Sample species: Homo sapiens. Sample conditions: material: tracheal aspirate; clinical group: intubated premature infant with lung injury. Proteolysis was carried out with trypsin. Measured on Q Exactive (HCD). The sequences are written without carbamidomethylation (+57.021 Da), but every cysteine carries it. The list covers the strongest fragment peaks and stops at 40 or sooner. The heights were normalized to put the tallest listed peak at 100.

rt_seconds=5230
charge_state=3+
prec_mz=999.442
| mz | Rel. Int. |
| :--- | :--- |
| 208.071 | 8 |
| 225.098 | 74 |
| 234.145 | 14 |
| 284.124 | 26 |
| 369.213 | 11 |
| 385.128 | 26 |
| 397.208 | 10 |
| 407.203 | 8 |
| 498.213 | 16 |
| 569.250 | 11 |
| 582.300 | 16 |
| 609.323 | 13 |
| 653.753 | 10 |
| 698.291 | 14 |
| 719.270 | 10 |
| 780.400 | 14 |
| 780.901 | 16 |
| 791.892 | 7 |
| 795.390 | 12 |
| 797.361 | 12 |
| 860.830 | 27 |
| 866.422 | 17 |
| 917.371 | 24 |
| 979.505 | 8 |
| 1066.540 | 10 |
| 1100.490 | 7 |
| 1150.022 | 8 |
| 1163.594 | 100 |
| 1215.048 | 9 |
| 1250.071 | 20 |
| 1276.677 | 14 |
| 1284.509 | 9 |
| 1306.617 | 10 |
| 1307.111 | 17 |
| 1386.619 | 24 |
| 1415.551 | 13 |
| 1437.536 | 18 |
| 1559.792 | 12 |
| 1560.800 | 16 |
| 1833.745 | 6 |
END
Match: SHCIAEVENDEMPADLPSLAADFVESK plus a sodium ion in place of a proton (+21.982 Da), site not determined
Estimated confidence: 90%
Next best: -
Source protein: Albumin (ALB, P02768) | Position in protein: 311-337 | Neutral mass: 2995.304 Da
Peaks accounted for:
- 234.145: y2
- 609.323: y5
- 795.390: y7
- 866.422: y8
- 979.505: y9
- 1066.540: y10
- 1163.594: y11
- 582.300: y11 2+
- 1276.677: y12
- 1559.792: y15
- 780.400: y15 2+
- 1100.490: y20 2+
- 1150.022: y21 2+
- 1250.071: y23 2+
- 1386.619: y25 2+
- 225.098: b2
- 385.128: b3
- 498.213: b4
- 569.250: b5
- 698.291: b6
- 797.361: b7
- 653.753: b11 2+
- 1437.536: b12
- 719.270: b12 2+
- 860.830: b15 2+
- 1833.745: b16
- 917.371: b16 2+
- 284.124: PAD internal
- 369.213: PSLA internal
- 397.208: PADL internal
- 780.901: y15 2+ 13C
- 1560.800: y15 13C